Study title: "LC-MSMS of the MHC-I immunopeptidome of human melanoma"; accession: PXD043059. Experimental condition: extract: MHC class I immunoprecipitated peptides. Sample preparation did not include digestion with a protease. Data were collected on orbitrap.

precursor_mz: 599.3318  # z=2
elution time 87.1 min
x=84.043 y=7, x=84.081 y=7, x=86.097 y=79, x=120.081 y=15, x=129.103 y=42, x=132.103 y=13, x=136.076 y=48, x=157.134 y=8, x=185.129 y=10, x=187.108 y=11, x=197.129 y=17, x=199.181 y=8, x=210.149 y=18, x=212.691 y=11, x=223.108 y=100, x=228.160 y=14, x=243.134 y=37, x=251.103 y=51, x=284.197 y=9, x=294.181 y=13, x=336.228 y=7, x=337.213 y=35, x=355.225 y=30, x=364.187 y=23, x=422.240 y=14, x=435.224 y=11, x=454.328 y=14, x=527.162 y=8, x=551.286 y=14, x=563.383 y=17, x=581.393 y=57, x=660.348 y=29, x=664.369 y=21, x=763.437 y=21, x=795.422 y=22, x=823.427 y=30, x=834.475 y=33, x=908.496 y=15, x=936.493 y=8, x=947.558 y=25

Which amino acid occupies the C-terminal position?
F = phenylalanine.

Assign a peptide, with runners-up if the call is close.
SYLAVIEGAKF [confident, 99%]

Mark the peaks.
* 294.181 = y2+
* 422.240 = y4+
* 551.286 = y5+
* 664.369 = y6+
* 763.437 = y7+
* 834.475 = y8+
* 947.558 = y9+
* 251.103 = b2+
* 364.187 = b3+
* 435.224 = b4+
* 223.108 = a2+
* 157.134 = int(LA-CO)
* 185.129 = int(LA)
* 243.134 = int(IE)
* 284.197 = int(LAV)
* 84.043 = imm E-H2O
* 84.081 = imm K-NH3
* 86.097 = imm L/I
* 120.081 = imm F
* 136.076 = imm Y

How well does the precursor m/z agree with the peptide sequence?
m/z (calc) = 599.3293; error = +4.1 ppm.

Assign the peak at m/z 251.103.
Identity of m/z 251.103: b2+ - the first 2 residues (SY), charge 1+.